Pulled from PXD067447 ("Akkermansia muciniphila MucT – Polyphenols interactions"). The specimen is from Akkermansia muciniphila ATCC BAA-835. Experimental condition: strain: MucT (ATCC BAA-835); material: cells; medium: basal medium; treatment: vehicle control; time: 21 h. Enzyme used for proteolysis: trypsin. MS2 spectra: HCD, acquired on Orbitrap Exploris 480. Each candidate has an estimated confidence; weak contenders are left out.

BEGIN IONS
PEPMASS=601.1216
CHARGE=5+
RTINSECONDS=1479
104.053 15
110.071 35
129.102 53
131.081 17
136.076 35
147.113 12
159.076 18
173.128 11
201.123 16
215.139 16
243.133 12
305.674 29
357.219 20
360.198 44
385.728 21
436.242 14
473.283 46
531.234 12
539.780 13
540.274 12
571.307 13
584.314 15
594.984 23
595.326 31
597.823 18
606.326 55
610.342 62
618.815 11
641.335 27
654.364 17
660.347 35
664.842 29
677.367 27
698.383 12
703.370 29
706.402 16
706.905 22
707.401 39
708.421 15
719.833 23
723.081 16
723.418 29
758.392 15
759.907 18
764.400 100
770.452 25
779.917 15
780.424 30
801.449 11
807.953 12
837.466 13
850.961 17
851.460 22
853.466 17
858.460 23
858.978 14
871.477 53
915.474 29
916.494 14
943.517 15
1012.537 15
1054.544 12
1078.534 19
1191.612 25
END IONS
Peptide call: EVLAHHAIPAGANLTVKDGETISAGTMVAK [0.90]
Elemental formula: C130H217N37O42S
Calculated monoisotopic mass: 3000.5703 Da
Precursor error: +0.5 ppm
Intensity explained: 34%
Bonds covered: 9 of 29
Protein match: DNA-directed RNA polymerase subunit beta' (rpoC, B2UQY1)
Residues: 1084-1113
Precursor neutral mass: 3000.572 Da
Order taken from the database: E1-A7, P9-A12, L14-E20, T21-I22, G25-A29
Interpreted peaks:
- 147.11: y1
- 606.33: y6
- 677.37: y7
- 764.40: y8
- 758.39: b7
- 871.48: b8
- 436.24: b8^2
- 584.31: b12^2
- 641.34: b13^2
- 1012.54: b20^2
- 129.10: y1-18
- 660.35: y7-17
- 853.47: b8-18
- 1054.54: b21-17^2
- 201.12: a2
- 104.05: imm. M
- 110.07: imm. H